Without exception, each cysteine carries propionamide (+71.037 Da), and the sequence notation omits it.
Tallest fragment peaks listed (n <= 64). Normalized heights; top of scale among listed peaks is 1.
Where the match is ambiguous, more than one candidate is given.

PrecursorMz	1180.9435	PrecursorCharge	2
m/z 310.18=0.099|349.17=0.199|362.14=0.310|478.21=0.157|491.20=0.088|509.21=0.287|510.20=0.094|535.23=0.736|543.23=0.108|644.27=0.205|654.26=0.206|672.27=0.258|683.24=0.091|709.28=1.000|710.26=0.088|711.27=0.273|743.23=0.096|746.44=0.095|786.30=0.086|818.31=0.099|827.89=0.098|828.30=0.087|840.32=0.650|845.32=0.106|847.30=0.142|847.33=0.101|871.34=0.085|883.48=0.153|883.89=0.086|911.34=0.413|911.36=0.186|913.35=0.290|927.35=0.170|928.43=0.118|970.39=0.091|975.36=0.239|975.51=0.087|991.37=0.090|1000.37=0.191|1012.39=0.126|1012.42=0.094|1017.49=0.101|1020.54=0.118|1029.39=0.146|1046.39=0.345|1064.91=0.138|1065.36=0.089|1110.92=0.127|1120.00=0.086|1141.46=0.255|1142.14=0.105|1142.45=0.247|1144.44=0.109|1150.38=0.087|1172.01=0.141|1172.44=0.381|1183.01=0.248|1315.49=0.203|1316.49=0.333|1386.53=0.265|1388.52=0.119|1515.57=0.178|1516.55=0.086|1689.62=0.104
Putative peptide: TMEFYCEACETAMCGECR
Certainty: 0.99
Elemental formula: C94H145N25O34S6; Calculated monoisotopic mass: 2359.8710 Da; Error: +0.6 ppm; Share of listed intensity explained: 57%; Backbone bonds with an ion: 15 of 17; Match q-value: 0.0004; Order not shown by the fragments: T1-M2, C17-R18
Assigned peaks: 349.17 y2; 478.21 y3; 535.23 y4; 709.28 y5; 840.32 y6; 911.36 y7; 1012.39 y8; 1141.46 y9; 1315.49 y10; 1386.53 y11; 1515.57 y12; 1689.62 y13; 845.32 y13++; 1000.37 y15++; 1064.91 y16++; 362.14 b3; 509.21 b4; 672.27 b5; 975.36 b7; 1046.39 b8; 991.37 y15-H2O++; 491.20 b4-H2O; 654.26 b5-H2O; 828.30 b6-H2O; 644.27 a5; 1172.44 parent-NH3++

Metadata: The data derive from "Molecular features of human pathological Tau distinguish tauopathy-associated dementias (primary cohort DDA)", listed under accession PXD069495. Sample: Homo sapiens. The sample: material: cerebral cortex; clinical group: chronic traumatic encephalopathy; extract: sarkosyl-insoluble fraction. Proteins were digested with trypsin. Data acquired on timsTOF Pro.